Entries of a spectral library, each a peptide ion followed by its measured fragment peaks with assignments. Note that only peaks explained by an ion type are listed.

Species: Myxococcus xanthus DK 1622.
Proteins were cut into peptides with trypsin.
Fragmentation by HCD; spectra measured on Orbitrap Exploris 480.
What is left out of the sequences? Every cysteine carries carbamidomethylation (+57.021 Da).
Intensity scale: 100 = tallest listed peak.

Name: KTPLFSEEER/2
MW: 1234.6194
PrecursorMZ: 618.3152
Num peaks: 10
287.137 7 y2-NH3
304.163 6 y2
503.747 55 y8(2+)
554.266 15 y9(2+)
609.310 19 p-H2O(2+)
649.278 17 y5
796.347 30 y6
909.428 12 y7
1006.484 100 y8
1107.534 16 y9
Match confidence: firm, 99%